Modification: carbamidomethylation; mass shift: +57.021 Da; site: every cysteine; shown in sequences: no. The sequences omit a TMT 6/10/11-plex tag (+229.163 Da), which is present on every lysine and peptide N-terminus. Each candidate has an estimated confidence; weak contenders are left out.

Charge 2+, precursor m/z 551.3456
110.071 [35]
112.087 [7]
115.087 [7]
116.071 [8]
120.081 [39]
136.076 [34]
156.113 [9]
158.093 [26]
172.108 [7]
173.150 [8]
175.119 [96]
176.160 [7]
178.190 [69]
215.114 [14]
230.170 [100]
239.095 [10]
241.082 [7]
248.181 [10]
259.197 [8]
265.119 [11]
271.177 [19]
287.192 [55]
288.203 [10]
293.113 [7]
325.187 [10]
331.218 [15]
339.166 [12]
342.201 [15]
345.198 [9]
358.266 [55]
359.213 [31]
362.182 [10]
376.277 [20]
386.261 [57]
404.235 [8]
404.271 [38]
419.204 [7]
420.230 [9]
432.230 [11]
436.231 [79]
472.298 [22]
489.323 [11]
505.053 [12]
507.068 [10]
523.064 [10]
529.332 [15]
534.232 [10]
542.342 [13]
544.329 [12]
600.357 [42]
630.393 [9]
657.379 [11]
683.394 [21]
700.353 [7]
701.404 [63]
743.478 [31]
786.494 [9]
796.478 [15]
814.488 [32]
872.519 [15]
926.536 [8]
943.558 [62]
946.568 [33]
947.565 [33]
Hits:
1. ELQTILR 90%
2. ELQTIIR 5%
Modified residues: only the fixed ones
Calculated mass: 1100.6756 Da
Residues whose order the peaks leave open: none
Peak assignments (top candidate): 175.119 (y1) | 288.203 (y2) | 630.393 (y5) | 743.478 (y6) | 359.213 (b1) | 472.298 (b2) | 600.357 (b3) | 701.404 (b4) | 814.488 (b5) | 158.093 (y1-NH3) | 271.177 (y2-NH3) | 683.394 (b4-H2O) | 796.478 (b5-H2O) | 331.218 (a1) | 786.494 (a5) | 542.342 (prec-H2O 2+) | 112.087 (immonium R-NH3) | 230.170 (cleaved tag)

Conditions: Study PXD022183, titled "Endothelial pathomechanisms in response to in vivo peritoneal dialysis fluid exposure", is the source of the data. The specimen is from Homo sapiens. Proteins were proteolysed with trypsin. The peptide ions were fragmented by HCD; the mass spectrometer was Q Exactive.